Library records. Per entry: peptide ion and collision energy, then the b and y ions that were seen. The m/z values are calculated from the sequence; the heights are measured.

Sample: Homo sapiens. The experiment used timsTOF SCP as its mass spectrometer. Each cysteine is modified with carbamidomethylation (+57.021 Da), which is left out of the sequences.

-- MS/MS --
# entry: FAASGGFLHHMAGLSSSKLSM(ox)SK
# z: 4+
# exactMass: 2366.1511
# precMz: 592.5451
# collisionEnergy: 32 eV
                    m/z  relative abundance (%)              assignment
=======================================================================
               219.1128                      62                    b(2)
               234.1448                      64                    y(2)
               290.1499                      24                    b(3)
               291.1518                      39                  y(5)^2
               377.1819                      27                    b(4)
               381.1802                      86                    y(3)
               398.7153                      76                  y(7)^2
               434.2034                      45                    b(5)
               442.2313                      52                  y(8)^2
               468.2122                     100                    y(4)
               485.7473                      50                  y(9)^2
               491.2249                      50                    b(6)
               513.2512                      70                 b(10)^2
               570.8001                      87                 y(11)^2
               581.2963                      56                    y(5)
               606.3187                      52                 y(12)^2
               614.2900                      62                 b(12)^2
               671.8389                      46                 y(13)^2
               699.3428                      15                 b(14)^2
               709.3913                      32                    y(6)
               740.3683                      58                 y(14)^2
               742.8588                      56                 b(15)^2
               796.4233                      59                    y(7)
               808.8978                      47                 y(15)^2
               865.4398                       8                 y(16)^2
               883.4553                      56                    y(8)
               967.4847                      40                 y(18)^2
               970.4874                      50                    y(9)
               995.9955                      55                 y(19)^2
              1039.5115                      35                 y(20)^2
              1140.5929                      29                   y(11)
              1211.6300                      18                   y(12)

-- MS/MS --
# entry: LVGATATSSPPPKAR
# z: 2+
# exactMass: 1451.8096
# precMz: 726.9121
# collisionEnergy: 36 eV
                    m/z  relative abundance (%)              assignment
=======================================================================
               213.1598                      82                    b(2)
               341.2183                      52                    b(4)
               442.2660                      73                    b(5)
               471.3038                      89                    y(4)
               568.3566                     100                    y(5)
               665.4093                      71                    y(6)
               752.4413                      94                    y(7)
               839.4734                      44                    y(8)
              1011.5582                      52                   y(10)
              1240.6644                      40                   y(13)

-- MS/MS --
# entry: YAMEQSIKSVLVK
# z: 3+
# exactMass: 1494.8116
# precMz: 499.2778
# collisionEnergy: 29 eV
                    m/z  relative abundance (%)              assignment
=======================================================================
               246.1812                      51                    y(2)
               359.2653                      50                    y(3)
               458.3337                      55                    y(4)
               501.3213                      56                  y(9)^2
               545.3657                      53                    y(5)
               623.2494                      23                    b(5)
               631.3629                      50                 y(11)^2
               666.8814                      34                 y(12)^2
               673.4607                      45                    y(6)
               675.3603                     100                 b(12)^2
               786.5447                      41                    y(7)
               873.5768                      24                    y(8)
              1038.4924                      18                    b(9)

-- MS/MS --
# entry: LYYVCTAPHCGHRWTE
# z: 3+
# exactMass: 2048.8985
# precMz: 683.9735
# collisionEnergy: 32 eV
                    m/z  relative abundance (%)              assignment
=======================================================================
               277.1547                      67                    b(2)
               440.2180                      21                    b(3)
               539.2864                      63                    b(4)
               541.7328                      77                  y(8)^2
               590.2593                     100                  y(9)^2
               591.2885                       7                    y(4)
               676.3016                      24                 y(11)^2
               699.3171                      16                    b(5)
               756.3170                      32                 y(12)^2
               785.3689                      22                    y(6)
               805.8512                      36                 y(13)^2
               887.3829                      94                 y(14)^2
               945.3995                      21                    y(7)
               968.9145                      36                 y(15)^2

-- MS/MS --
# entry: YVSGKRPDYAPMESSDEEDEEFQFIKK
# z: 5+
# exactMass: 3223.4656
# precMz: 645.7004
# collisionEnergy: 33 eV
                    m/z  relative abundance (%)              assignment
=======================================================================
               263.1390                      99                    b(2)
               268.1837                      42                  y(4)^2
               275.2078                      43                    y(2)
               350.1711                      28                    b(3)
               388.2918                      28                    y(3)
               405.7473                      48                  y(6)^2
               452.2378                      37                  b(8)^2
               533.7695                      68                  b(9)^2
               534.7899                      39                  y(8)^2
               535.2875                      68                    b(5)
               535.3602                      46                    y(4)
               569.2880                     100                 b(10)^2
               592.3033                      43                  y(9)^2
               617.8144                      76                 b(11)^2
               656.8246                      50                 y(10)^2
               663.4188                      13                    y(5)
               683.3347                      14                 b(12)^2
               691.3886                      31                    b(6)
               721.3459                      27                 y(11)^2
               747.8560                      15                 b(13)^2
               778.8594                      34                 y(12)^2
               788.4413                      18                    b(7)
               791.3719                      35                 b(14)^2
               810.4872                      31                    y(6)
               822.3754                      31                 y(13)^2
               865.8914                      52                 y(14)^2
               903.4683                      22                    b(8)
               930.4127                      33                 y(15)^2
               939.5298                      61                    y(7)
              1068.5724                      37                    y(8)
              1137.5687                      16                   b(10)
              1312.6420                       6                   y(10)

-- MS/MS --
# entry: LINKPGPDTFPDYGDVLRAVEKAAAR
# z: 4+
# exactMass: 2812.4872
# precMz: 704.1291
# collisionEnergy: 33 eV
                    m/z  relative abundance (%)              assignment
=======================================================================
               341.2183                      37                    b(3)
               388.2303                      17                    y(4)
               468.7611                      31                  b(9)^2
               469.3133                       6                    b(4)
               516.3253                      22                    y(5)
               542.2953                      21                 b(10)^2
               542.8329                      78                 y(10)^2
               592.3671                     100                 y(11)^2
               623.3875                      33                    b(6)
               645.3679                      17                    y(6)
               648.3351                      23                 b(12)^2
               678.3913                      36                 y(13)^2
               744.4363                       9                    y(7)
               759.9230                      52                 y(14)^2
               815.4734                      46                    y(8)
               817.4365                      27                 y(15)^2
               835.4672                      39                    b(8)
               865.9628                      62                 y(16)^2
               936.5149                      48                    b(9)
               939.4971                      26                 y(17)^2

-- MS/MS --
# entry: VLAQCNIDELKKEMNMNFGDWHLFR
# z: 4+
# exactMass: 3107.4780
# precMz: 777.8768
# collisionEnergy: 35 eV
                    m/z  relative abundance (%)              assignment
=======================================================================
               213.1598                     100                    b(2)
               284.1969                      37                    b(3)
               322.1874                      79                    y(2)
               379.7085                      42                  y(5)^2
               412.2554                      25                    b(4)
               435.2714                      50                    y(3)
               437.2219                      60                  y(6)^2
               465.7327                      55                  y(7)^2
               539.2669                      86                  y(8)^2
               572.2861                      71                    b(5)
               572.3303                      43                    y(4)
               596.2883                      91                  y(9)^2
               686.3290                      48                    b(6)
               718.8300                      21                 y(11)^2
               758.4097                      44                    y(5)
               799.4131                      77                    b(7)
               848.8716                      44                 y(13)^2
               873.4366                      14                    y(6)
               912.9191                      29                 y(14)^2
               930.4581                       9                    y(7)
               976.9666                      15                 y(15)^2
              1077.5265                       8                    y(8)
              1191.5695                      19                    y(9)
              1212.0853                      41                 y(19)^2

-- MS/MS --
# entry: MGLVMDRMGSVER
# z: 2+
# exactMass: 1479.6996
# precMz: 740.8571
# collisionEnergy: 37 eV
                    m/z  relative abundance (%)              assignment
=======================================================================
               302.1533                      53                    b(3)
               304.1616                     100                    y(2)
               401.2217                      74                    b(4)
               490.2620                      12                    y(4)
               532.2622                      72                    b(5)
               547.2834                      49                    y(5)
               678.3239                      96                    y(6)
               803.3903                      35                    b(7)
              1306.5952                      51                   b(12)

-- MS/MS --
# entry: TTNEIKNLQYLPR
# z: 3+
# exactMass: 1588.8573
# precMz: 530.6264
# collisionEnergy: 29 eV
                    m/z  relative abundance (%)              assignment
=======================================================================
               272.1717                      44                    y(2)
               317.1456                      54                    b(3)
               385.2558                      80                    y(3)
               446.1881                      23                    b(4)
               516.3035                      48                  y(8)^2
               548.3191                     100                    y(4)
               637.3668                      30                 y(10)^2
               676.3777                      28                    y(5)
               694.3882                      31                 y(11)^2
               744.9121                      45                 y(12)^2
               789.4617                      34                    y(6)
               801.4101                      12                    b(7)
               903.5047                      16                    y(7)
              1031.5996                      33                    y(8)

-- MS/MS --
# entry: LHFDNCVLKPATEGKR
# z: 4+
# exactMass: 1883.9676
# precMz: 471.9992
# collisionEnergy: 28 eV
                    m/z  relative abundance (%)              assignment
=======================================================================
               199.6130                       9                  b(3)^2
               251.1503                      52                    b(2)
               257.1264                      25                  b(4)^2
               303.2139                      48                    y(2)
               314.1479                     100                  b(5)^2
               360.2354                      80                    y(3)
               379.7114                      61                  y(7)^2
               394.1632                      69                  b(6)^2
               398.2187                      63                    b(3)
               443.6974                      75                  b(7)^2
               489.2780                      59                    y(4)
               500.3009                      82                  y(9)^2
               513.2456                      66                    b(4)
               590.3256                      81                    y(5)
               627.2885                      18                    b(5)
               661.3628                      87                    y(6)
               744.3854                      25                 y(13)^2
               758.4155                      92                    y(7)
               787.3192                      19                    b(6)
               886.3876                      57                    b(7)
               886.5105                      39                    y(8)

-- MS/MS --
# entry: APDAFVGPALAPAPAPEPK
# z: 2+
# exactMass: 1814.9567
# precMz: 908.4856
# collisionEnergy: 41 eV
                    m/z  relative abundance (%)              assignment
=======================================================================
               284.1241                      47                    b(3)
               470.2609                      60                    y(4)
               502.2296                      34                    b(5)
               601.2980                      58                    b(6)
               638.3508                      83                    y(6)
               658.3195                      72                    b(7)
               806.4407                      22                    y(8)
               826.4094                      54                    b(9)
               877.4778                      14                    y(9)
               939.4935                     100                   b(10)

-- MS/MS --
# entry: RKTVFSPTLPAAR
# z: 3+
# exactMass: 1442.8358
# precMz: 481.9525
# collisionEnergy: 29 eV
                    m/z  relative abundance (%)              assignment
=======================================================================
               207.6266                      43                  y(4)^2
               246.1561                      45                    y(2)
               317.1932                      38                    y(3)
               408.7400                      41                  b(7)^2
               414.2459                     100                    y(4)
               459.2638                      45                  b(8)^2
               480.2691                      22                  y(9)^2
               485.3195                      38                    b(4)
               515.8058                      51                  b(9)^2
               527.3300                      63                    y(5)
               628.3777                      54                    y(6)
               632.3879                      28                    b(5)
               644.3746                      31                 y(12)^2
               719.4199                      28                    b(6)
               725.4305                      50                    y(7)
               812.4625                      23                    y(8)
               816.4727                      46                    b(7)
               917.5203                       7                    b(8)
              1030.6044                       7                    b(9)

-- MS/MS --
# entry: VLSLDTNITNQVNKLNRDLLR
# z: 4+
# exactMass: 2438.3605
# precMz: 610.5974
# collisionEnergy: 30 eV
                    m/z  relative abundance (%)              assignment
=======================================================================
               300.1918                      45                    b(3)
               401.2871                     100                    y(3)
               528.3028                      53                    b(5)
               620.8779                      77                 y(10)^2
               684.9072                      93                 y(11)^2
               741.9286                      73                 y(12)^2
               792.4525                      52                 y(13)^2
               848.9945                      34                 y(14)^2
               906.0159                      54                 y(15)^2
               956.5398                      19                 y(16)^2
              1014.0532                      22                 y(17)^2
              1114.1113                      26                 y(19)^2